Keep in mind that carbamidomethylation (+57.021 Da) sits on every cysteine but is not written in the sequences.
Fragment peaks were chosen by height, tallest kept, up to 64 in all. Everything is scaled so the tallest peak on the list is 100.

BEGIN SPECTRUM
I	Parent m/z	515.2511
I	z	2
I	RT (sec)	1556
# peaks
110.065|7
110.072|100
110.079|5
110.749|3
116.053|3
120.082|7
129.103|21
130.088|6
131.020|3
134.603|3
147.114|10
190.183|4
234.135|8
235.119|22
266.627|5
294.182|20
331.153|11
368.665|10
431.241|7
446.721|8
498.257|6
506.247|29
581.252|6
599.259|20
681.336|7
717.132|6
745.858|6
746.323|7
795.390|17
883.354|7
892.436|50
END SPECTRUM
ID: HPNSYHFK
Reliability: firm
Close rivals: none close
Calculated monoisotopic mass: 1028.4828 Da
Precursor mass error: +4.7 ppm
Intensity explained: 83%
Bond coverage: 6 of 7
Protein match: Beta-1,3-galactosyltransferase 2 (B3GALT2, O43825)
Residues: 130-137
Marked peaks: 147.11 -> y1, 294.18 -> y2, 431.24 -> y3, 681.34 -> y5, 795.39 -> y6, 892.44 -> y7, 446.72 -> y7++, 235.12 -> b2, 599.26 -> b5, 368.67 -> b6++, 129.10 -> y1-H2O, 130.09 -> y1-NH3, 331.15 -> b3-H2O, 581.25 -> b5-H2O, 506.25 -> precursor-H2O++, 110.07 -> immonium H, 120.08 -> immonium F

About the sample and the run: The origin of the sample is Homo sapiens. The data were collected using HCD fragmentation.